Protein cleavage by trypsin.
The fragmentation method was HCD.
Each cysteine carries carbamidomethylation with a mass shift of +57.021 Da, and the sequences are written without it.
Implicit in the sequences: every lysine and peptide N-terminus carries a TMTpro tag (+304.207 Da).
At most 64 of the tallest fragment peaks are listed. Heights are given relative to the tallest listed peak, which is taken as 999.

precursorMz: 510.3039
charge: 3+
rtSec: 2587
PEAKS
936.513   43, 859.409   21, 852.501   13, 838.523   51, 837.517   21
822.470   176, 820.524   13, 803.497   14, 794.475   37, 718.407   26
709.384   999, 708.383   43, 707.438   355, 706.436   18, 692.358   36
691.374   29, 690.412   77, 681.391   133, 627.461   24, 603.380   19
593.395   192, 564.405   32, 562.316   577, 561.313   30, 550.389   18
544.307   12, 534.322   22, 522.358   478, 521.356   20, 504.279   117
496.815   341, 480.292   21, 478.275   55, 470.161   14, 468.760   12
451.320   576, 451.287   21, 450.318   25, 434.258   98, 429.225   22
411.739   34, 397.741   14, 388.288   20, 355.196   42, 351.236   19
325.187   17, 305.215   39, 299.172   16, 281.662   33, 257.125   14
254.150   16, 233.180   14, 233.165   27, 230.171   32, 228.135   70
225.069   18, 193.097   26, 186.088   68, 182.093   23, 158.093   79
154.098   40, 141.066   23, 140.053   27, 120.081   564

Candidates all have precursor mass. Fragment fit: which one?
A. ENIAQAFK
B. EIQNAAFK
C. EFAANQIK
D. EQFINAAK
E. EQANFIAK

Chosen: D (EQFINAAK).

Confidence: 0.99
Fragment assignments: imm(F) = 120.081, int NA-CO = 158.093, int NA = 186.088, int IN = 228.135, int NAA = 257.125, int INA = 299.172, cleaved tag = 305.215, b1 = 434.258, y1 = 451.320, y2 = 522.358, a2 = 534.322, b2-H2O = 544.307, b2 = 562.316, y3 = 593.395, a3 = 681.391, y4-NH3 = 690.412, b3-H2O = 691.374, b3-NH3 = 692.358, y4 = 707.438, b3 = 709.384, a4 = 794.475, y5-NH3 = 803.497, y5 = 820.524, b4 = 822.470, b5 = 936.513